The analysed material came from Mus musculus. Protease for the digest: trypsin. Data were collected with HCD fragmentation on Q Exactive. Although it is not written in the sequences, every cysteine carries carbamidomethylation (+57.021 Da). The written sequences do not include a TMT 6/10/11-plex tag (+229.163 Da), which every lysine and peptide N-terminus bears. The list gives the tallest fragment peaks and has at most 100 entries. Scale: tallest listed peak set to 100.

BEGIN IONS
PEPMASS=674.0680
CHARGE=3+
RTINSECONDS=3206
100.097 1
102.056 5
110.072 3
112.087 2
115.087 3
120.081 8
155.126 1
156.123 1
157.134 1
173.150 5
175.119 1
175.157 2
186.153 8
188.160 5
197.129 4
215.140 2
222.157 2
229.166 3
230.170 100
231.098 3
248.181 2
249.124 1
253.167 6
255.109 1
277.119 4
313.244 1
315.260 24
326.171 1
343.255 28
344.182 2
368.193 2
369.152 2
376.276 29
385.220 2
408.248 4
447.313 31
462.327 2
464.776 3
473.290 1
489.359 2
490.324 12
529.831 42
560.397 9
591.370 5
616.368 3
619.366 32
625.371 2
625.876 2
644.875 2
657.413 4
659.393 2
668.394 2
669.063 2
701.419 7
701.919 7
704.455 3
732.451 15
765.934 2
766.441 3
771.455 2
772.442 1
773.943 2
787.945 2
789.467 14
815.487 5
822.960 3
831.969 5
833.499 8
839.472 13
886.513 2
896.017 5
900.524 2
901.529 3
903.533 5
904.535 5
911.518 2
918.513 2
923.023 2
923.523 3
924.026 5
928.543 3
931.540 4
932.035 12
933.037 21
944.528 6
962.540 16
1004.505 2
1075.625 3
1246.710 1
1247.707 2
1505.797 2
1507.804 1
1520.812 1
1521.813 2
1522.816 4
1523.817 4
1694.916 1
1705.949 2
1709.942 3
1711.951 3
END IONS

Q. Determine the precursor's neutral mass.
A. Evaluating 3 × (m/z − 1.00728) gives 2019.182 Da.

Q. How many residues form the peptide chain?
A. A total of 13 residues.

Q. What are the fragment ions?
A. 376.276 [y1+ +K]; 447.313 [y2+ +A]; 560.397 [y3+ +L]; 789.467 [y5+ +DN]; 473.290 [y6++ +R]; 529.831 [y7++ +L]; 644.875 [y9++ +TE]; 701.419 [y10++ +L]; 765.934 [y11++ +E]; 839.472 [y12++ +F]; 343.255 [b1+ +I]; 490.324 [b2+ +F]; 619.366 [b3+ +E]; 732.451 [b4+ +L]; 833.499 [b5+ +T]; 962.540 [b6+ +E]; 1075.625 [b7+ +L]; 616.368 [b8++ +R]; 822.960 [b12++]; 657.413 [y4-NH3+]; 771.455 [y5-H2O+]; 772.442 [y5-NH3+]; 928.543 [y6-NH3+]; 464.776 [y6-NH3++]; 815.487 [b5-H2O+]; 944.528 [b6-H2O+]; 315.260 [a1+]; 462.327 [a2+]; 591.370 [a3+]; 704.455 [a4+]; 668.394 [parent-NH3+++]; 197.129 [int. LT-H2O]; 215.140 [int. LT]; 231.098 [int. TE]; 249.124 [int. FE-CO]; 277.119 [int. FE]; 326.171 [int. ELT-H2O]; 344.182 [int. ELT]; 385.220 [int. LRD]; 102.056 [immonium E]; 112.087 [immonium R-NH3]; 120.081 [immonium F]; 230.170 [intact tag]; 701.919 [y10++ isotope]; 766.441 [y11++ isotope]

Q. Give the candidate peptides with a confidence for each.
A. IFELTELRDNLAK
ID confidence: very strong, 99%

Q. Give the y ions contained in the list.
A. y1, y2, y3, y5, y6, y7, y9, y10, y11 and y12.

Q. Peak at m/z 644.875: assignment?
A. The peak at m/z 644.875 is assigned to y9++, which represents the last 9 residues (TELRDNLAK), charge 2+.

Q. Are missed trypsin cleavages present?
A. 1; cleavage was missed after R8.